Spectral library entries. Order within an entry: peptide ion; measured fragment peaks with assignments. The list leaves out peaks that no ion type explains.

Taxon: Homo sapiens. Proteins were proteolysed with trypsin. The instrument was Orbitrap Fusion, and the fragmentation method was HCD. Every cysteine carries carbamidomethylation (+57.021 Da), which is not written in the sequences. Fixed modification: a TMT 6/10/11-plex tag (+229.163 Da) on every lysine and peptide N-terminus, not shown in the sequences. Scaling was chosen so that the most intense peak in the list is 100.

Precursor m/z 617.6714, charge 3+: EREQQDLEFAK
120.080; 24% "Imm-F"
230.170; 52% "cleaved tag"
322.680; 6% "b3++"
359.209; 5% "b1+"
376.275; 52% "y1+"
386.715; 5% "b4++"
447.312; 41% "y2+"
450.744; 6% "b5++"
498.289; 6% "b2-NH3+"
508.253; 100% "b6++"
564.800; 10% "b7++"
594.380; 37% "y3+"
612.001; 6% "precursor-NH3+++"
627.330; 16% "b3-NH3+"
629.316; 34% "b8++"
644.363; 7% "b3+"
702.858; 7% "b9++"
705.421; 8% "y4-H2O+"
723.422; 26% "y4+"
738.371; 4% "b10++"
746.909; 5% "y10++"
755.399; 11% "b4-NH3+"
772.425; 4% "b4+"
836.505; 19% "y5+"
998.461; 16% "b6-NH3+"
1015.500; 16% "b6+"
1128.601; 5% "b7+"
1257.642; 11% "b8+"
Conf.: 99%

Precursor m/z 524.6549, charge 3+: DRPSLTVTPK
230.169; 77% "cleaved tag"
237.167; 24% "y2++"
345.196; 7% "b1+"
376.273; 53% "y1+"
441.255; 8% "b6-H2O++"
441.748; 7% "b6-NH3++"
450.260; 22% "b6++"
473.326; 100% "y2+"
484.271; 8% "b2-NH3+"
499.794; 13% "b7++"
574.376; 19% "y3+"
668.355; 13% "b4-NH3+"
781.437; 15% "b5-NH3+"
882.487; 10% "b6-NH3+"
899.511; 7% "b6+"
1071.639; 20% "a8+"
1099.627; 8% "b8+"
Conf.: 98%